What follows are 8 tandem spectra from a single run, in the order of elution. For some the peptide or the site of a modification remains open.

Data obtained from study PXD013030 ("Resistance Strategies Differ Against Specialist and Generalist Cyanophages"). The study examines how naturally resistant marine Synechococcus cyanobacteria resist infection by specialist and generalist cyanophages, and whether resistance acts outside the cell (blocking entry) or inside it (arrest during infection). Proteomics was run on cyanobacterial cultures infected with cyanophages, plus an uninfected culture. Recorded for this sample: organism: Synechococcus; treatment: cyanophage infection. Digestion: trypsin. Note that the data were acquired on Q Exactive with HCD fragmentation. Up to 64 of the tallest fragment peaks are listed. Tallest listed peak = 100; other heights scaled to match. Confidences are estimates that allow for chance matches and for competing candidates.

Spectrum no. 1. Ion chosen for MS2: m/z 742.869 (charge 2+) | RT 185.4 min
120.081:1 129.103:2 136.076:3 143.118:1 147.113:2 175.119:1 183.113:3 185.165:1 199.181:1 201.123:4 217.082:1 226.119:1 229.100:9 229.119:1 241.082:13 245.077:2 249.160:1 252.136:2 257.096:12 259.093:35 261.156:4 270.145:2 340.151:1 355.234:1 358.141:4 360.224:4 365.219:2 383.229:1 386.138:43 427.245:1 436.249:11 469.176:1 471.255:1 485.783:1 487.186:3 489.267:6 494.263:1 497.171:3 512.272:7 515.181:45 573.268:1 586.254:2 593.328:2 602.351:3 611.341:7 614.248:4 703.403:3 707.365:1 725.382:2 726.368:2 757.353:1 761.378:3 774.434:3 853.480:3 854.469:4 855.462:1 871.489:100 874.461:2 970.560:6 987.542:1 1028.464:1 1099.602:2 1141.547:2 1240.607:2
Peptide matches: {"C(+39.99)LEEVPATIEVNK": "75%"}
Ions assigned:
120.081 1 ?
129.103 2 y1-18
136.076 3 ?
143.118 1 ?
147.113 2 y1
175.119 1 ?
183.113 3 ?
185.165 1 ?
199.181 1 ?
201.123 4 int. EV-28
217.082 1 ?
226.119 1 ?
229.100 9 a2
229.119 1 int. EV
241.082 13 int. EE-18
245.077 2 ?
249.160 1 ?
252.136 2 int. PAT-18
257.096 12 b2
259.093 35 int. EE
261.156 4 y2
270.145 2 int. PAT
340.151 1 ?
355.234 1 ?
358.141 4 a3
360.224 4 y3
365.219 2 ?
383.229 1 int. PATI
386.138 43 b3
427.245 1 y8-18^2
436.249 11 y8^2
469.176 1 ?
471.255 1 y4-18
485.783 1 y9^2
487.186 3 a4
489.267 6 y4
494.263 1 ?
497.171 3 b4-18
512.272 7 int. PATIE
515.181 45 b4
573.268 1 ?
586.254 2 a5
593.328 2 ?
602.351 3 y5
611.341 7 int. PATIEV
614.248 4 b5
703.403 3 y6
707.365 1 ?
725.382 2 ?
726.368 2 ?
757.353 1 ?
761.378 3 ?
774.434 3 y7
853.480 3 y8-18
854.469 4 y8-17
855.462 1 ?
871.489 100 y8
874.461 2 ?
970.560 6 y9
987.542 1 ?
1028.464 1 ?
1099.602 2 y10
1141.547 2 ?
1240.607 2 ?

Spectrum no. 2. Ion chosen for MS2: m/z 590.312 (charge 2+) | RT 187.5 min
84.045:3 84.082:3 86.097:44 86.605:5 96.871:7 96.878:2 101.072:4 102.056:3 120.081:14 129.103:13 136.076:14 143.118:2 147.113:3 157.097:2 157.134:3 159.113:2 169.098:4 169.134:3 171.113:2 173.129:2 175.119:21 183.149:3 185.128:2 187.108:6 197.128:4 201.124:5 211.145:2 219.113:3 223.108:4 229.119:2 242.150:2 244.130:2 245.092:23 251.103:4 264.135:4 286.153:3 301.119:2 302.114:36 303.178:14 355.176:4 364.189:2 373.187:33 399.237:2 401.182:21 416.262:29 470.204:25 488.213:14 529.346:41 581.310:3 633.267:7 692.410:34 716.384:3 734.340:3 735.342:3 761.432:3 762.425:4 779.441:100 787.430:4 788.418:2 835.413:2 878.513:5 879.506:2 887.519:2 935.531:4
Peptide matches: {"FN(-17.03)GVSYIIQR": "75%"}
Ions assigned:
84.045 3 imm Q-17
84.082 3 ?
86.097 44 imm L/I
86.605 5 ?
96.871 7 ?
96.878 2 ?
101.072 4 imm Q
102.056 3 ?
120.081 14 imm F
129.103 13 int. GV-28
136.076 14 imm Y
143.118 2 ?
147.113 3 ?
157.097 2 int. GV
157.134 3 ?
159.113 2 int. VS-28
169.098 4 int. VS-18
169.134 3 ?
171.113 2 ?
173.129 2 ?
175.119 21 y1
183.149 3 ?
185.128 2 ?
187.108 6 int. VS
197.128 4 ?
201.124 5 ?
211.145 2 ?
219.113 3 ?
223.108 4 int. SY-28
229.119 2 ?
242.150 2 int. IQ
244.130 2 int. GVS
245.092 23 b2
251.103 4 int. SY
264.135 4 ?
286.153 3 y2-17
301.119 2 ?
302.114 36 b3
303.178 14 y2
355.176 4 ?
364.189 2 int. SYI
373.187 33 a4
399.237 2 y3-17
401.182 21 b4
416.262 29 y3
470.204 25 b5-18
488.213 14 b5
529.346 41 y4
581.310 3 p-18^2
633.267 7 b6-18
692.410 34 y5
716.384 3 ?
734.340 3 ?
735.342 3 ?
761.432 3 y6-18
762.425 4 ?
779.441 100 y6
787.430 4 ?
788.418 2 ?
835.413 2 ?
878.513 5 y7
879.506 2 ?
887.519 2 ?
935.531 4 y8

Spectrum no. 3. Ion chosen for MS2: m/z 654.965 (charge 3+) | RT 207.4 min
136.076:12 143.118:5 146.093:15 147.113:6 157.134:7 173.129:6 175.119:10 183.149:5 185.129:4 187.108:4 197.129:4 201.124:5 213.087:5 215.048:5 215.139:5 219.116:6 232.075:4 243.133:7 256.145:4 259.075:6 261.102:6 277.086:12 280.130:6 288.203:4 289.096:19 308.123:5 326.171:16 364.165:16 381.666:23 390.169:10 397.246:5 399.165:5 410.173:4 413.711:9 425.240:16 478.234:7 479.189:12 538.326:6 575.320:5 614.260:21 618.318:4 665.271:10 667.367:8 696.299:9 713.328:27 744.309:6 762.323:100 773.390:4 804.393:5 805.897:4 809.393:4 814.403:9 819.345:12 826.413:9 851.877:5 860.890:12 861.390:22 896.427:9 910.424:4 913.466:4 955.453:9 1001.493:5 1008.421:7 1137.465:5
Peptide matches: {"(+57.02)-AC(+57.02)PLDVLEM(+15.99)VPWDGC(+57.02)K": "65%"}
Ions assigned:
136.076 12 ?
143.118 5 ?
146.093 15 ?
147.113 6 y1
157.134 7 ?
173.129 6 ?
175.119 10 ?
183.149 5 ?
185.129 4 ?
187.108 4 ?
197.129 4 int. VP
201.124 5 ?
213.087 5 ?
215.048 5 ?
215.139 5 int. LE-28
219.116 6 ?
232.075 4 ?
243.133 7 int. LE
256.145 4 ?
259.075 6 int. EM(+15.99)-18
261.102 6 a2
277.086 12 int. EM(+15.99)
280.130 6 ?
288.203 4 ?
289.096 19 b2
308.123 5 ?
326.171 16 int. PLD
364.165 16 y3
381.666 23 y6^2
390.169 10 int. LEM(+15.99)
397.246 5 ?
399.165 5 int. PWD
410.173 4 ?
413.711 9 ?
425.240 16 int. PLDV
478.234 7 ?
479.189 12 y4
538.326 6 int. PLDVL
575.320 5 ?
614.260 21 b5
618.318 4 ?
665.271 10 y5
667.367 8 int. PLDVLE
696.299 9 ?
713.328 27 b6
744.309 6 y6-18
762.323 100 y6
773.390 4 ?
804.393 5 ?
805.897 4 ?
809.393 4 ?
814.403 9 ?
819.345 12 ?
826.413 9 b7
851.877 5 ?
860.890 12 ?
861.390 22 y7
896.427 9 ?
910.424 4 ?
913.466 4 ?
955.453 9 b8
1001.493 5 ?
1008.421 7 y8
1137.465 5 y9

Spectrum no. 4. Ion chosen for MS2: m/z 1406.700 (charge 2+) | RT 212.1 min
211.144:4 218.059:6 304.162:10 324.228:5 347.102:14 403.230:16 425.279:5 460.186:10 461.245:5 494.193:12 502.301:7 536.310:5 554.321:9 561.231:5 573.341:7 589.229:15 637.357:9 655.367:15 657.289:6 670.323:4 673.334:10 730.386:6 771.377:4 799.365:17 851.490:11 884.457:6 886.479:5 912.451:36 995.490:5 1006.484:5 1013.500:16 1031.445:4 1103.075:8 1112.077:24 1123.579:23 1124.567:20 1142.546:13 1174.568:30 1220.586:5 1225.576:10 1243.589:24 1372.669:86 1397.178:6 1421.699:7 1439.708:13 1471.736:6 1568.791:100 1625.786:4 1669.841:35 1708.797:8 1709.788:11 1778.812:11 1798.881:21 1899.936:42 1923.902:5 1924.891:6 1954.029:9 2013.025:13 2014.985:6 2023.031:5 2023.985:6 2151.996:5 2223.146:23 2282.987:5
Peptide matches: {"GC(+57.02)ELEPLLTETPVPTPAC(+57.02)SWAVVER isolated at M+1": "99%"}
Formula: C123H195N31O40S2; Bonds covered: 17 of 24; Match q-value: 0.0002
Ions assigned:
211.144 4 int. PL
218.059 6 b2
304.162 10 y2
324.228 5 int. PLL
347.102 14 b3
403.230 16 y3
425.279 5 int. PLLT
460.186 10 b4
461.245 5 ?
494.193 12 ?
502.301 7 y4
536.310 5 ?
554.321 9 int. PLLTE
561.231 5 a5
573.341 7 y5
589.229 15 b5
637.357 9 ?
655.367 15 int. PLLTET
657.289 6 ?
670.323 4 ?
673.334 10 ?
730.386 6 ?
771.377 4 a7
799.365 17 b7
851.490 11 ?
884.457 6 a8
886.479 5 ?
912.451 36 b8
995.490 5 b9-18
1006.484 5 y8
1013.500 16 b9
1031.445 4 ?
1103.075 8 y20-18^2
1112.077 24 y20^2
1123.579 23 ?
1124.567 20 ?
1142.546 13 b10
1174.568 30 y10
1220.586 5 ?
1225.576 10 b11-18
1243.589 24 b11
1372.669 86 y12
1397.178 6 p-18^2
1421.699 7 b13-18
1439.708 13 b13
1471.736 6 y13
1568.791 100 y14
1625.786 4 ?
1669.841 35 y15
1708.797 8 ?
1709.788 11 ?
1778.812 11 ?
1798.881 21 y16
1899.936 42 y17
1923.902 5 ?
1924.891 6 ?
1954.029 9 ?
2013.025 13 y18
2014.985 6 ?
2023.031 5 ?
2023.985 6 ?
2151.996 5 ?
2223.146 23 y20
2282.987 5 ?

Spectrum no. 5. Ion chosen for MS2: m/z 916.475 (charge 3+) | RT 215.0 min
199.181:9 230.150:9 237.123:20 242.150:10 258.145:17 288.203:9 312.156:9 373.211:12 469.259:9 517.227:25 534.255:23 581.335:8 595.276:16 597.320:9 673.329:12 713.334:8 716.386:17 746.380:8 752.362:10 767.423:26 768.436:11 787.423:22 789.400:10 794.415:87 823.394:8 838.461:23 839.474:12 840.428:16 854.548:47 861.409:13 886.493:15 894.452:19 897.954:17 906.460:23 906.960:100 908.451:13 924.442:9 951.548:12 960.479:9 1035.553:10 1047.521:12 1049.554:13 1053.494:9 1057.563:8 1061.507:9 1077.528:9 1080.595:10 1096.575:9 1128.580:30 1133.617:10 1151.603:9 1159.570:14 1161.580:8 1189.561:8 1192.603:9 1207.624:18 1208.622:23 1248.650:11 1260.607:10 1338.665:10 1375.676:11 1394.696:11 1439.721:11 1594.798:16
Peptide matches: {"FSTDQPLGLAEPPC(+57.02)DTYPLVLTVGR isolated at M+1": "45%"}
Ions assigned:
199.181 9 ?
230.150 9 ?
237.123 20 ?
242.150 10 ?
258.145 17 ?
288.203 9 ?
312.156 9 ?
373.211 12 ?
469.259 9 ?
517.227 25 ?
534.255 23 ?
581.335 8 ?
595.276 16 ?
597.320 9 ?
673.329 12 ?
713.334 8 ?
716.386 17 ?
746.380 8 ?
752.362 10 ?
767.423 26 ?
768.436 11 ?
787.423 22 ?
789.400 10 ?
794.415 87 y14^2
823.394 8 ?
838.461 23 ?
839.474 12 ?
840.428 16 ?
854.548 47 y8
861.409 13 ?
886.493 15 ?
894.452 19 y16^2
897.954 17 ?
906.460 23 ?
906.960 100 ?
908.451 13 ?
924.442 9 ?
951.548 12 ?
960.479 9 ?
1035.553 10 ?
1047.521 12 ?
1049.554 13 ?
1053.494 9 ?
1057.563 8 ?
1061.507 9 ?
1077.528 9 ?
1080.595 10 ?
1096.575 9 ?
1128.580 30 ?
1133.617 10 ?
1151.603 9 ?
1159.570 14 b11
1161.580 8 ?
1189.561 8 ?
1192.603 9 ?
1207.624 18 ?
1208.622 23 ?
1248.650 11 ?
1260.607 10 ?
1338.665 10 ?
1375.676 11 ?
1394.696 11 ?
1439.721 11 ?
1594.798 16 ?

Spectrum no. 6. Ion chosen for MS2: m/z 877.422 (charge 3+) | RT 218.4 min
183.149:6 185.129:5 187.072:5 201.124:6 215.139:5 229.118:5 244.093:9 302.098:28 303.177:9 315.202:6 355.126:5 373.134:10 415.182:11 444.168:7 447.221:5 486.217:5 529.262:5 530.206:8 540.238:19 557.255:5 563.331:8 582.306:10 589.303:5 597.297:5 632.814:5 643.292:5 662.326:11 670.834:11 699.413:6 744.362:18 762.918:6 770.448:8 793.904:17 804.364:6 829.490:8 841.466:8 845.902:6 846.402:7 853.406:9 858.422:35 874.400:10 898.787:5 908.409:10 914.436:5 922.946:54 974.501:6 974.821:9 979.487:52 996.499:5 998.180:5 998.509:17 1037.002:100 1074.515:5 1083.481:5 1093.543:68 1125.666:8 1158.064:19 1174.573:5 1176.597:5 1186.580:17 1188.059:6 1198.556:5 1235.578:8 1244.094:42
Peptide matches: {"AAN(+0.98)GELDLEEVFYLRPVGDYSDR isolated at M+1": "90%"}
Formula: C116H173N29O41; Bonds covered: 15 of 22
Ions assigned:
183.149 6 ?
185.129 5 ?
187.072 5 int. AN(+0.98)
201.124 6 int. LD-28
215.139 5 ?
229.118 5 int. LD
244.093 9 int. AN(+0.98)G
302.098 28 int. N(+0.98)GE
303.177 9 ?
315.202 6 ?
355.126 5 ?
373.134 10 int. AN(+0.98)GE
415.182 11 int. N(+0.98)GEL
444.168 7 b5
447.221 5 ?
486.217 5 ?
529.262 5 a6
530.206 8 ?
540.238 19 y4
557.255 5 b6
563.331 8 ?
582.306 10 ?
589.303 5 y10^2
597.297 5 ?
632.814 5 ?
643.292 5 ?
662.326 11 y11-17^2
670.834 11 y11^2
699.413 6 ?
744.362 18 y12^2
762.918 6 ?
770.448 8 ?
793.904 17 y13^2
804.364 6 ?
829.490 8 ?
841.466 8 ?
845.902 6 ?
846.402 7 ?
853.406 9 y22^3
858.422 35 y14^2
874.400 10 ?
898.787 5 ?
908.409 10 y8
914.436 5 y15-17^2
922.946 54 y15^2
974.501 6 ?
974.821 9 ?
979.487 52 y16^2
996.499 5 ?
998.180 5 ?
998.509 17 ?
1037.002 100 y17^2
1074.515 5 ?
1083.481 5 ?
1093.543 68 y18^2
1125.666 8 ?
1158.064 19 y19^2
1174.573 5 ?
1176.597 5 ?
1186.580 17 y20^2
1188.059 6 ?
1198.556 5 ?
1235.578 8 y21-17^2
1244.094 42 y21^2

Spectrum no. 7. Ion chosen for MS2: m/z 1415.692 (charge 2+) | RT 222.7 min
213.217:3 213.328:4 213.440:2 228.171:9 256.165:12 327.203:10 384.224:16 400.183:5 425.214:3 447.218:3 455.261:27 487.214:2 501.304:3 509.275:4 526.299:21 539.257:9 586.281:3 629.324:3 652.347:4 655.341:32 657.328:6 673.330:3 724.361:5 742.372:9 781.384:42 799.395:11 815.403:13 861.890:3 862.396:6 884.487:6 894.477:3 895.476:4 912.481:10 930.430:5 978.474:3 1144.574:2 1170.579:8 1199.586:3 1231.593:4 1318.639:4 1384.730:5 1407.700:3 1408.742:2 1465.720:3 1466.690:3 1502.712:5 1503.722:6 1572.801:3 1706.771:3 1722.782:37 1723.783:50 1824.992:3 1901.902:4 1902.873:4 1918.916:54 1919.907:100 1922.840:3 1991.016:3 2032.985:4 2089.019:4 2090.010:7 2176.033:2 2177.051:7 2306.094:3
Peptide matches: {"(+57.02)-VVAGAAESGIPVPC(+57.02)FSSTLDYINSYR": "75%"}
Ions assigned:
213.217 3 ?
213.328 4 ?
213.440 2 ?
228.171 9 a2
256.165 12 b2
327.203 10 b3
384.224 16 b4
400.183 5 ?
425.214 3 y3
447.218 3 ?
455.261 27 b5
487.214 2 ?
501.304 3 ?
509.275 4 ?
526.299 21 b6
539.257 9 y4
586.281 3 ?
629.324 3 ?
652.347 4 y5
655.341 32 b7
657.328 6 ?
673.330 3 ?
724.361 5 b8-18
742.372 9 b8
781.384 42 b9-18
799.395 11 b9
815.403 13 y6
861.890 3 y14^2
862.396 6 y14^2 M+1
884.487 6 a10
894.477 3 b10-18
895.476 4 ?
912.481 10 b10
930.430 5 y7
978.474 3 ?
1144.574 2 y9
1170.579 8 ?
1199.586 3 ?
1231.593 4 y10
1318.639 4 y11
1384.730 5 ?
1407.700 3 ?
1408.742 2 ?
1465.720 3 ?
1466.690 3 ?
1502.712 5 ?
1503.722 6 ?
1572.801 3 ?
1706.771 3 ?
1722.782 37 y14
1723.783 50 y14 M+1
1824.992 3 ?
1901.902 4 ?
1902.873 4 ?
1918.916 54 y16
1919.907 100 y16 M+1
1922.840 3 ?
1991.016 3 ?
2032.985 4 ?
2089.019 4 y18
2090.010 7 y18 M+1
2176.033 2 y19
2177.051 7 ?
2306.094 3 ?

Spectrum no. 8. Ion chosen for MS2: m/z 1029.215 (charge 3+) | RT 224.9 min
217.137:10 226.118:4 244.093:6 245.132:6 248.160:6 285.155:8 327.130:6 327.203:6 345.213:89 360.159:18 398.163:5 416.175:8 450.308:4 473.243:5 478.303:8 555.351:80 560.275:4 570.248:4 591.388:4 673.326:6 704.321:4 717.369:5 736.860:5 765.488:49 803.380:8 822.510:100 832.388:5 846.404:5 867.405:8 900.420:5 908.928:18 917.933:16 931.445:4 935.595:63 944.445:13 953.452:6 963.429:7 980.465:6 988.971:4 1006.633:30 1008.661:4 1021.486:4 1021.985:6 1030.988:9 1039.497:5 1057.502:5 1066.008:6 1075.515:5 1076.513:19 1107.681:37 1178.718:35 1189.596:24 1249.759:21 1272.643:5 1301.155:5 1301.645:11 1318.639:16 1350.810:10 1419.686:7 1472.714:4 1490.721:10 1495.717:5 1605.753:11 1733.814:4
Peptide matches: {"MLDLSC(+57.02)DKIIETADQTAATAIGPIPLPTK isolated at M+2": "90%"}
Formula: C134H227N33O45S2; Bonds covered: 22 of 28; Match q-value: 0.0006
Ions assigned:
217.137 10 a2
226.118 4 ?
244.093 6 int. DQ
245.132 6 b2
248.160 6 y2
285.155 8 ?
327.130 6 ?
327.203 6 y3-18
345.213 89 y3
360.159 18 b3
398.163 5 ?
416.175 8 int. TADQ
450.308 4 ?
473.243 5 b4
478.303 8 ?
555.351 80 y5
560.275 4 b5
570.248 4 ?
591.388 4 ?
673.326 6 ?
704.321 4 ?
717.369 5 ?
736.860 5 b13-18^2
765.488 49 y7
803.380 8 b14^2
822.510 100 y8
832.388 5 ?
846.404 5 ?
867.405 8 b15^2
900.420 5 ?
908.928 18 b16-18^2
917.933 16 b16^2
931.445 4 ?
935.595 63 y9
944.445 13 b17-18^2
953.452 6 b17^2
963.429 7 b8
980.465 6 b18-17^2
988.971 4 b18^2
1006.633 30 y10
1008.661 4 ?
1021.486 4 ?
1021.985 6 ?
1030.988 9 b19-17^2
1039.497 5 b19^2
1057.502 5 ?
1066.008 6 b20-18^2
1075.515 5 ?
1076.513 19 b9
1107.681 37 y11
1178.718 35 y12
1189.596 24 b10
1249.759 21 y13
1272.643 5 ?
1301.155 5 ?
1301.645 11 ?
1318.639 16 b11
1350.810 10 y14
1419.686 7 b12
1472.714 4 b13-18
1490.721 10 b13
1495.717 5 ?
1605.753 11 b14
1733.814 4 b15